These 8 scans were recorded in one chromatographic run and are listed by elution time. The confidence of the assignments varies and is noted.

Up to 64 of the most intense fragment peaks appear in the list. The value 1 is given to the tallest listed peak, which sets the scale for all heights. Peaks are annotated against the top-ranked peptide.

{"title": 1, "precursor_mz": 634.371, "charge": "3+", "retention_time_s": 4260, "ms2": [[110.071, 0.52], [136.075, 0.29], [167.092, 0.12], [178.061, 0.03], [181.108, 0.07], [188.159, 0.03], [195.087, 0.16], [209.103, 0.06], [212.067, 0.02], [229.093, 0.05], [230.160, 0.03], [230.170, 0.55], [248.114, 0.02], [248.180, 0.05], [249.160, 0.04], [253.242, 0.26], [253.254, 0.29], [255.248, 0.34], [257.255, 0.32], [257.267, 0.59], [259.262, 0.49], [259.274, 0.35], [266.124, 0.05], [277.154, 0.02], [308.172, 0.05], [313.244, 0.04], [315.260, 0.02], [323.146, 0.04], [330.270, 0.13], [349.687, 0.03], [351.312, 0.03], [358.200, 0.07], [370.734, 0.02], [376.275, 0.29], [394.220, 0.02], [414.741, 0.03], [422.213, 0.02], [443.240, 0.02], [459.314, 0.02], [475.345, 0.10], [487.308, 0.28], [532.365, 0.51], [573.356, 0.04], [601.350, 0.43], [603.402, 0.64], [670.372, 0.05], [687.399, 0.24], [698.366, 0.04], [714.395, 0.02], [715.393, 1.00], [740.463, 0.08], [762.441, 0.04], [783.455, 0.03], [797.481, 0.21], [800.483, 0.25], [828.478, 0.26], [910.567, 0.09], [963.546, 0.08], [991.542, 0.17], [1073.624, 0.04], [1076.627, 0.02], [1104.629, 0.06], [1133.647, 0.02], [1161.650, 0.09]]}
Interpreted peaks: 376.275 is y1 +K[TMT6plex] | 475.345 is y2 +V | 532.365 is y3 +G | 603.402 is y4 +A | 740.463 is y5 +H | 370.734 is y5 2+ | 797.481 is y6 +G | 910.567 is y7 +L | 1073.624 is y8 +Y | 487.308 is b2 +K[TMT6plex]E | 601.350 is b3 +N | 715.393 is b4 +N | 358.200 is b4 2+ | 828.478 is b5 +I | 414.741 is b5 2+ | 991.542 is b6 +Y | 1104.629 is b7 +L | 1161.650 is b8 +G | 698.366 is b4-NH3 | 349.687 is b4-NH3 2+ | 330.270 is a1 | 459.314 is a2 | 573.356 is a3 | 687.399 is a4 | 800.483 is a5 | 963.546 is a6 | 1076.627 is a7 | 1133.647 is a8 | 167.092 is GH-CO internal | 181.108 is HA-CO internal | 195.087 is GH internal | 209.103 is HA internal | 229.093 is NN internal | 249.160 is IY-CO internal | 266.124 is GHA internal | 277.154 is IY internal | 308.172 is LGH internal | 323.146 is GHAG internal | 110.071 is Imm-H | 136.075 is Imm-Y | 230.170 is tag ion
Plausible peptides: {"K[TMT6plex]ENNIYLGHAGVK[TMT6plex]": 0.98}
Formula: C80[13C]8H143N21[15N]2O23; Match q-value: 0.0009

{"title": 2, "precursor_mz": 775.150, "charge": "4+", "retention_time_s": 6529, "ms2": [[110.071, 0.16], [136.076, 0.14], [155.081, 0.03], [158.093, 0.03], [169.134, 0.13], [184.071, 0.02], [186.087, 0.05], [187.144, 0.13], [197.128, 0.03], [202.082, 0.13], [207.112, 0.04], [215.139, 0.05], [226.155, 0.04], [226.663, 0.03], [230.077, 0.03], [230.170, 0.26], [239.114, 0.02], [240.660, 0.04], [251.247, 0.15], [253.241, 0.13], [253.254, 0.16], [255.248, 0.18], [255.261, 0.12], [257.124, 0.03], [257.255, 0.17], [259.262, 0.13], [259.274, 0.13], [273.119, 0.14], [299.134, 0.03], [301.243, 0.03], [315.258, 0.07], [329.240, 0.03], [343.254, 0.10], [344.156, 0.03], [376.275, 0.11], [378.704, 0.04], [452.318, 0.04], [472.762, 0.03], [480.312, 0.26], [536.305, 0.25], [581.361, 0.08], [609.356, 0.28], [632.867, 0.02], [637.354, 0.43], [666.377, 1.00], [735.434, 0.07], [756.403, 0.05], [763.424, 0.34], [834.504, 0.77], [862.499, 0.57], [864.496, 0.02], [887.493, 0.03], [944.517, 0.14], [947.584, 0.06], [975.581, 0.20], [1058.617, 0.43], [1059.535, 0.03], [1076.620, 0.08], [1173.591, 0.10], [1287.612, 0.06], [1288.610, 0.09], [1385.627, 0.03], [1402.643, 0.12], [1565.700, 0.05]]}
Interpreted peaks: 376.275 is y1 +K[TMT6plex] | 536.305 is y2 +C[Carbamidomethyl] | 637.354 is y3 +T | 887.493 is y5 +LH | 944.517 is y6 +G | 472.762 is y6 2+ | 1059.535 is y7 +D | 1173.591 is y8 +N | 1288.610 is y9 +N[Deamidated] | 1402.643 is y10 +N | 343.254 is b1 +[TMT6plex]-I | 480.312 is b2 +H | 240.660 is b2 2+ | 609.356 is b3 +E | 666.377 is b4 +G | 763.424 is b5 +P | 862.499 is b6 +V | 975.581 is b7 +L | 1076.620 is b8 +T | 756.403 is y4-H2O | 378.704 is y4-H2O 2+ | 1385.627 is y10-NH3 | 1058.617 is b8-H2O | 315.258 is a1 | 452.318 is a2 | 581.361 is a3 | 735.434 is a5 | 834.504 is a6 | 947.584 is a7 | 155.081 is GP internal | 158.093 is NA-CO internal | 169.134 is PV-CO internal | 184.071 is SN-H2O internal | 186.087 is NA internal | 187.144 is LT-CO internal | 197.128 is PV internal | 202.082 is SN internal | 215.139 is LT internal | 230.077 is NN[Deamidated] internal | 239.114 is HT internal | 257.124 is NAA internal | 273.119 is SNA internal | 344.156 is SNAA internal | 110.071 is Imm-H | 136.076 is Imm-Y | 230.170 is tag ion
Plausible peptides: {"[TMT6plex]-IHEGPVLTISNAAYNN[Deamidated]NDGLHTC[Carbamidomethyl]K[TMT6plex]": 0.75, "[TMT6plex]-IHEGPVLTISNAAYN[Deamidated]NNDGLHTC[Carbamidomethyl]K[TMT6plex]": 0.15, "[TMT6plex]-IHEGPVLTISNAAYNNN[Deamidated]DGLHTC[Carbamidomethyl]K[TMT6plex]": 0.05}
Positional isomers that this scan does not fully resolve.

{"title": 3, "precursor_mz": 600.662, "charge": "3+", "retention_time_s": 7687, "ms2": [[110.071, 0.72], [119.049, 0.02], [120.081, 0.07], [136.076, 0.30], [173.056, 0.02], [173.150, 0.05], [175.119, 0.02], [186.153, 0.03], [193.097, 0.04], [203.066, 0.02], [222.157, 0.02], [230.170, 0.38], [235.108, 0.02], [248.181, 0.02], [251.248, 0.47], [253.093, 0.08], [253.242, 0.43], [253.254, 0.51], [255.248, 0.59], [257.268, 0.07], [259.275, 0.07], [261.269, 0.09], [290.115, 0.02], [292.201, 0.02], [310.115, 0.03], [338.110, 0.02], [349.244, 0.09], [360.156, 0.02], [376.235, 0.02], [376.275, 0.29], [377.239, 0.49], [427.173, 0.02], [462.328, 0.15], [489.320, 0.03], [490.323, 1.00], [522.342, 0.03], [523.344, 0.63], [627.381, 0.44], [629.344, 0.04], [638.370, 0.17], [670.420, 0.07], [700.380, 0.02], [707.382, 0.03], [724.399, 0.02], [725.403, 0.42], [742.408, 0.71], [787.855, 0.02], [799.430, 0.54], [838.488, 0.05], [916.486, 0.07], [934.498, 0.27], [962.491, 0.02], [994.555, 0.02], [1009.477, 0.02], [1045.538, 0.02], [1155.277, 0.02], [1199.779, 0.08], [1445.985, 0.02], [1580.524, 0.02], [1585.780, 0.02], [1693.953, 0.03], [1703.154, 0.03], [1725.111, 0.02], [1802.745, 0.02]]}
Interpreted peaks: 376.275 is y1 +K[TMT6plex] | 523.344 is y2 +F | 638.370 is y3 +N[Deamidated] | 725.403 is y4 +S | 838.488 is y5 +I | 377.239 is b1 +[TMT6plex]-F | 490.323 is b2 +L | 627.381 is b3 +H | 742.408 is b4 +D | 799.430 is b5 +G | 962.491 is b6 +Y | 724.399 is b4-H2O | 349.244 is a1 | 462.328 is a2 | 934.498 is a6 | 173.056 is DG internal | 203.066 is SN[Deamidated] internal | 253.093 is HD internal | 310.115 is HDG internal | 110.071 is Imm-H | 120.081 is Imm-F | 136.076 is Imm-Y | 230.170 is tag ion
Plausible peptides: {"[TMT6plex]-FLHDGYISN[Deamidated]FK[TMT6plex]": 0.99}
Formula: C80[13C]8H128N16[15N]2O22; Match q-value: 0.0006

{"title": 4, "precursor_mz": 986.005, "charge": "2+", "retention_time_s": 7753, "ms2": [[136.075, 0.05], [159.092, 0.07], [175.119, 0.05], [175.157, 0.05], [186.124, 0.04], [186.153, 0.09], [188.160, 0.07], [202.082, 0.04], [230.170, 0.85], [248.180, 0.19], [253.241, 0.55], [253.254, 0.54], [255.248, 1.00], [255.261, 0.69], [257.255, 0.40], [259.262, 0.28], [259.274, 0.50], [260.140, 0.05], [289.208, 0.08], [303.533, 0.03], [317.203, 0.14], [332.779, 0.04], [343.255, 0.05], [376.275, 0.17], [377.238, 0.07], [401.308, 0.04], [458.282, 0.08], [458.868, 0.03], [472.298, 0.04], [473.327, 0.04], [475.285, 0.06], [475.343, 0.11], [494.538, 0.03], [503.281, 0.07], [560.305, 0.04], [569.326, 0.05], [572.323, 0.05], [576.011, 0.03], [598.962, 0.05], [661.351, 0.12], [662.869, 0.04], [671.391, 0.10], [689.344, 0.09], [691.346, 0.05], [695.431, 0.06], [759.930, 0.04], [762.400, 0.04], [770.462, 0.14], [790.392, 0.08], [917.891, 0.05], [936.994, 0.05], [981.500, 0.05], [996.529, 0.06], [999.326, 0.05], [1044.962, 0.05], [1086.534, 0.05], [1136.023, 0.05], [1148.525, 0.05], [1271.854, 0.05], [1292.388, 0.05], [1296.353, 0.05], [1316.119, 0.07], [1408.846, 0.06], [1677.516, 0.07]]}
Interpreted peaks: 376.275 is y1 +K[TMT6plex] | 475.343 is y2 +V | 695.431 is y4 +GY | 317.203 is b1 +[TMT6plex]-S | 503.281 is b2 +W | 560.305 is b3 +G | 689.344 is b4 +E | 790.392 is b5 +T | 1148.525 is b8 +WGD | 289.208 is a1 | 475.285 is a2 | 661.351 is a4 | 762.400 is a5 | 136.075 is Imm-Y | 159.092 is Imm-W | 230.170 is tag ion
Plausible peptides: {"[TMT6plex]-SWGETWGDQGYVK[TMT6plex]": 0.90}
Formula: C85[13C]8H133N19[15N]2O26; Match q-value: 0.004

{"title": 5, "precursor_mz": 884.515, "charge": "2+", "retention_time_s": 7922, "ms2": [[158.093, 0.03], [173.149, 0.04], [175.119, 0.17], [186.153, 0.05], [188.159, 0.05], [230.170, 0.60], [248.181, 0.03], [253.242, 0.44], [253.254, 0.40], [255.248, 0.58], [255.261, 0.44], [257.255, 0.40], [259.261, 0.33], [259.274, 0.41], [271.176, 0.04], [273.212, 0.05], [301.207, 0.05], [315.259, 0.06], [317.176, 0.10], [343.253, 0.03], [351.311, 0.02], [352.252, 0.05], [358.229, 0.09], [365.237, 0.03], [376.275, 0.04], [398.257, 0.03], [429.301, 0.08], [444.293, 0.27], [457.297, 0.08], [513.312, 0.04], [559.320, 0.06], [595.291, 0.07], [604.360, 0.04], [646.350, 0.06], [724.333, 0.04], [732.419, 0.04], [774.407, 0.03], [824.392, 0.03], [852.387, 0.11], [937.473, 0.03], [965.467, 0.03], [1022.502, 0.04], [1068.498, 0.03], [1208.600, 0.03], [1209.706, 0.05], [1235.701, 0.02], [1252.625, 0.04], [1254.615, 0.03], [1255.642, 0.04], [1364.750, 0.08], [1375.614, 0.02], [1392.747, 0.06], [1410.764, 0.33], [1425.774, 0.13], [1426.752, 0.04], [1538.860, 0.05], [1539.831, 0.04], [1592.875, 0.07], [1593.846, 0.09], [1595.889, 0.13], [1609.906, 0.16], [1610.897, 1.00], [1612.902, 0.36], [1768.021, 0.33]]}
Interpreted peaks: no ion series assigned
Plausible peptides: no peptide assigned

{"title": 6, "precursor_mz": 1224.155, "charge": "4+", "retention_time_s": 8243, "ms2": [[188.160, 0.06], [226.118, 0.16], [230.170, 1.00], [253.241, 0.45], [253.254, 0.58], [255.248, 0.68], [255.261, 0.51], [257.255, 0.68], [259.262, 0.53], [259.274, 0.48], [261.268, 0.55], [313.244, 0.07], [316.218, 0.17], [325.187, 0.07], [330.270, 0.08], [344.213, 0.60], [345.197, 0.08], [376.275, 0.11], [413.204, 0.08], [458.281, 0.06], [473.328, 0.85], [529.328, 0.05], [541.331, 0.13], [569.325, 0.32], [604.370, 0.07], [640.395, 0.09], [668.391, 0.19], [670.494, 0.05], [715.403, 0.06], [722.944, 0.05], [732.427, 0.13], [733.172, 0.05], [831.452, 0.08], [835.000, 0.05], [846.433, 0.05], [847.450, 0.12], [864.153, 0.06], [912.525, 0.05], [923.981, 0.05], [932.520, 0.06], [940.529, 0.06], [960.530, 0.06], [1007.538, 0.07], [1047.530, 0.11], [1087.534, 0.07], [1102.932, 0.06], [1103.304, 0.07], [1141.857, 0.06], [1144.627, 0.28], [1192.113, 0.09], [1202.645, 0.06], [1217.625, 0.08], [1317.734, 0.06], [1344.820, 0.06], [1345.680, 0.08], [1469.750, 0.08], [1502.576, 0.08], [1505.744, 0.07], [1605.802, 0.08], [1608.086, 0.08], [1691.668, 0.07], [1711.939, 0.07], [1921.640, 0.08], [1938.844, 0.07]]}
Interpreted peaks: 376.275 is y1 +K[TMT6plex] | 473.328 is y2 +P | 604.370 is y3 +M | 732.427 is y4 +Q | 847.450 is y5 +D | 960.530 is y6 +L | 1144.627 is y8 +PS | 344.213 is b1 +[TMT6plex]-N | 569.325 is b3 +PQ | 668.391 is b4 +V | 831.452 is b5 +Y | 1047.530 is b7 +TN[Deamidated] | 1217.625 is b9 +GL | 1345.680 is b10 +Q | 715.403 is y4-NH3 | 1087.534 is b8-NH3 | 316.218 is a1 | 541.331 is a3 | 640.395 is a4 | 325.187 is PQV internal | 413.204 is PSLD internal | 940.529 is PDQLEK[TMT6plex] internal | 230.170 is tag ion
Plausible peptides: {"[TMT6plex]-NPQVYTN[Deamidated]GLQADVHDK[TMT6plex]PDQLEK[TMT6plex]PLTMQPSLDQMPK[TMT6plex]": 0.90}
Formula: C204[13C]16H354N50[15N]4O66S2; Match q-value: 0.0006

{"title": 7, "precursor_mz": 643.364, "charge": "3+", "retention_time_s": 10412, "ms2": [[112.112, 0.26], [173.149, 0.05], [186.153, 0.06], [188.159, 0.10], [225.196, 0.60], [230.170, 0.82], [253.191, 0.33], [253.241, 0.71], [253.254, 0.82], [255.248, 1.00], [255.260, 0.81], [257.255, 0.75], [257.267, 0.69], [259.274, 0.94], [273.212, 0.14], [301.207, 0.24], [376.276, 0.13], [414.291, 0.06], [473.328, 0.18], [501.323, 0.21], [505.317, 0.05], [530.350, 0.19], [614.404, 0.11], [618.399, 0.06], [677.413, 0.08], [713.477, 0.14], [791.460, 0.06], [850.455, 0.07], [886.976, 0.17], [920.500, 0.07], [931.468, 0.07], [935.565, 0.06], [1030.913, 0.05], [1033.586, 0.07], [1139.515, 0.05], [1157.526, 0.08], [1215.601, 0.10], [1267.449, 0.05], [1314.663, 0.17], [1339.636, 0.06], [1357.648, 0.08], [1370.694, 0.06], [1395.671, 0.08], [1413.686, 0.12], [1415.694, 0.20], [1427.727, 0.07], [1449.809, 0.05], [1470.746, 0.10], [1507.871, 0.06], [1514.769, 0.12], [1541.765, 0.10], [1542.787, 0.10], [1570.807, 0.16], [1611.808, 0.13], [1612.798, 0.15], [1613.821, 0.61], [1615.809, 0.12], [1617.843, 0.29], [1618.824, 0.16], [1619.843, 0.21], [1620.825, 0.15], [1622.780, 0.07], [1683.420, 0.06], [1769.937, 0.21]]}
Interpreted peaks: 376.276 is y1 +K[TMT6plex] | 505.317 is y2 +E | 618.399 is y3 +L | 1215.601 is y8 | 1314.663 is y9 +V | 1514.769 is y11 +SI | 301.207 is b1 +[TMT6plex]-A | 414.291 is b2 +I | 501.323 is b3 +S | 614.404 is b4 +I | 713.477 is b5 +V | 273.212 is a1 | 473.328 is a3 | 230.170 is tag ion
Plausible peptides: {"[TMT6plex]-AISIVVEMSELEK[TMT6plex] and a sodium ion in place of a proton (+21.982 Da), position not fixed by the fragments": 0.40}

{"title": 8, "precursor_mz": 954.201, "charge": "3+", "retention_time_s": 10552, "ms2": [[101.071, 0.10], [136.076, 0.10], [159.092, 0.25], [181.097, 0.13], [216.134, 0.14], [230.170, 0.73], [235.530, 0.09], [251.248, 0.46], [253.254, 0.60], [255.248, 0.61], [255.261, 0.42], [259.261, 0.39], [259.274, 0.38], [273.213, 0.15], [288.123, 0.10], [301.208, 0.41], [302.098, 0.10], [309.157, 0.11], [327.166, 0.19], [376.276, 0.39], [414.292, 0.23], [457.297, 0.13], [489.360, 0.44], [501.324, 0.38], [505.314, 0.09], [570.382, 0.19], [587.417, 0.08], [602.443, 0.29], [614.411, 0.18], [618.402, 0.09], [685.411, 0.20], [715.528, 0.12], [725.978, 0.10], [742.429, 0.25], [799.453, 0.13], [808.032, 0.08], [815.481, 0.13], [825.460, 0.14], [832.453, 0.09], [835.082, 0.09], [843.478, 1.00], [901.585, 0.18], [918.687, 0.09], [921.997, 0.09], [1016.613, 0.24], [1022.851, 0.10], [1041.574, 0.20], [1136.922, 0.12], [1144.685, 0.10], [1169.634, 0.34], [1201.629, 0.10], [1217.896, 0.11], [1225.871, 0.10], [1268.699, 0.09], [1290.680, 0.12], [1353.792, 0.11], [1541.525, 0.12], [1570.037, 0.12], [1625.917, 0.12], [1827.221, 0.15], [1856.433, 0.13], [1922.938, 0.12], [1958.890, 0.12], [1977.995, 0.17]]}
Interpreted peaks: 376.276 is y1 +K[TMT6plex] | 489.360 is y2 +I | 602.443 is y3 +I | 715.528 is y4 +L | 901.585 is y6 +GE | 1016.613 is y7 +N[Deamidated] | 1144.685 is y8 +Q | 457.297 is b2 +[TMT6plex]-VQ | 570.382 is b3 +I | 685.411 is b4 +D | 742.429 is b5 +G | 843.478 is b6 +T | 1041.574 is b8 +PT | 1169.634 is b9 +Q | 1268.699 is b10 +V | 825.460 is b6-H2O | 815.481 is a6 | 302.098 is N[Deamidated]GE internal | 309.157 is PTQ-H2O internal | 327.166 is PTQ internal | 101.071 is Imm-Q | 136.076 is Imm-Y | 159.092 is Imm-W | 230.170 is tag ion
Plausible peptides: {"[TMT6plex]-VQIDGTPTQVVWYQN[Deamidated]GELIIK[TMT6plex]": 0.90}
Formula: C126[13C]8H212N28[15N]2O38

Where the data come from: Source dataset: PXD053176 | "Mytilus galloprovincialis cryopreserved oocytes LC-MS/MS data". The specimen is from Mytilus galloprovincialis. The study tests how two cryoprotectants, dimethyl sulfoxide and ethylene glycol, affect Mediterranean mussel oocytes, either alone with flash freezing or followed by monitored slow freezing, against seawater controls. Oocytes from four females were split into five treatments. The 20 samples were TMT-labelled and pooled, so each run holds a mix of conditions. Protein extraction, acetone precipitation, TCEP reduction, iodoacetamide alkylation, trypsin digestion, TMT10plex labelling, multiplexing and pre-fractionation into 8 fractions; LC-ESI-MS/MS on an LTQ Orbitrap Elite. Experimental condition: material: oocytes; multiplexed conditions: seawater control, DMSO 1.5 M, ethylene glycol 1.5 M, each cryoprotectant with flash freezing or monitored slow freezing; fraction: 5. Digest: trypsin. Tandem mass spectra were obtained on LTQ Orbitrap Elite.